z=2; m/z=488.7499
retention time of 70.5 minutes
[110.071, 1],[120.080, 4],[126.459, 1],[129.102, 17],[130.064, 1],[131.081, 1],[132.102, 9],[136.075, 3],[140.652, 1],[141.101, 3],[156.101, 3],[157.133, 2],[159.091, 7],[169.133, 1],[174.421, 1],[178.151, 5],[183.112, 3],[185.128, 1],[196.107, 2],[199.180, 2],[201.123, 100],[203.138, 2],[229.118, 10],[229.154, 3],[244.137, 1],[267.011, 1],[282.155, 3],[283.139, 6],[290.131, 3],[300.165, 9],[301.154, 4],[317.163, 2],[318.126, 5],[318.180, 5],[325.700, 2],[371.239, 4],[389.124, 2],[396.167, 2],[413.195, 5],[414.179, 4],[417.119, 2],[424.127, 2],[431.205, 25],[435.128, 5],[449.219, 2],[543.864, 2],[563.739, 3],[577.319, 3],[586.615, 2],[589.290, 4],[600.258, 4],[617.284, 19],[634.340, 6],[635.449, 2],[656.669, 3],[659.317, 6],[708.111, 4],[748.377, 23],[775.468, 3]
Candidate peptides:
#1 DINGKMWL [confident, 99%]
Calculated mass: 975.4848 Da; Error: +0.5 ppm; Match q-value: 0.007; Source protein: E3 ubiquitin-protein ligase RNF213 (RNF213, Q63HN8); Location: 2081-2088
Annotated peaks:
* 201.12 = a2+
* 431.21 = internal NGKM
* 748.38 = y6+
* 229.12 = b2+
* 132.10 = y1+
* 300.17 = internal NGK
* 159.09 = W immonium
* 634.34 = y5+
* 659.32 = b6+
* 318.13 = internal MW
* 318.18 = y2+
* 290.13 = internal MW-CO
* 577.32 = y4+
* 317.16 = internal GKM
* 449.22 = y3+

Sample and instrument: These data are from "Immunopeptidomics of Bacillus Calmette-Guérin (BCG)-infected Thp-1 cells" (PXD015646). Sample conditions: organism: Homo sapiens infected with Mycobacterium bovis BCG; strain: THP-1; material: macrophage-like cells (PMA-differentiated); treatment: infection with BCG-GFP; extract: HLA class I-bound peptides (W6/32 immunoprecipitation); fraction: pooled odd HPLC fractions. Proteolytic digestion was not part of the sample preparation. MS instrument: Orbitrap Fusion Lumos.